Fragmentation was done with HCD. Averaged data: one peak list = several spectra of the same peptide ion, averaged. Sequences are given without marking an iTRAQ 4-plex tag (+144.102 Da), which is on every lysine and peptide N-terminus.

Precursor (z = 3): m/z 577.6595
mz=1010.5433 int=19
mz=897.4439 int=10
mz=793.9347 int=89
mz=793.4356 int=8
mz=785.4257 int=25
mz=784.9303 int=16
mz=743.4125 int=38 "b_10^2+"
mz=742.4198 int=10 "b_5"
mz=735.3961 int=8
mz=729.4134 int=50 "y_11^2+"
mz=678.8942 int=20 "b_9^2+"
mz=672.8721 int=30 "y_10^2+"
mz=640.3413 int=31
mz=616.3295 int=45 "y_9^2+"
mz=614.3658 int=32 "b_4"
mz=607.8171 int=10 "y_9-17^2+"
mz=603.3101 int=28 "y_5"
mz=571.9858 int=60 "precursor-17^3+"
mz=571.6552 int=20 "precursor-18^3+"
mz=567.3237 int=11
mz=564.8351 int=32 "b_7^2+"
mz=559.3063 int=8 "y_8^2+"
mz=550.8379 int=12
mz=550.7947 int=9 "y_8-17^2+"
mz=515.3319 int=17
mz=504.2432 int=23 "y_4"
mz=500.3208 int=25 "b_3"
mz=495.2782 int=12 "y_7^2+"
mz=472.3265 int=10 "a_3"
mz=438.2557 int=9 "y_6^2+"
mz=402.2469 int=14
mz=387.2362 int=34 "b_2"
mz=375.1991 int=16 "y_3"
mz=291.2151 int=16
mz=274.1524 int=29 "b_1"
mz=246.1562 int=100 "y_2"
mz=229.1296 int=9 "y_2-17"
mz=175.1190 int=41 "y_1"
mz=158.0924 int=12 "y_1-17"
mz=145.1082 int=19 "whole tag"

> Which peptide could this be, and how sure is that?
* ELINQNKVEEAR | almost certain, 99%

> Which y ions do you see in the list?
y1, y2, y3, y4, y5, y6, y7, y8, y9, y10 and y11.

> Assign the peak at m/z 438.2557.
The ion y_6^2+ accounts for m/z 438.2557: the last 6 residues (KVEEAR), charge 2+.

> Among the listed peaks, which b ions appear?
b1, b2, b3, b4, b5, b7, b9 and b10.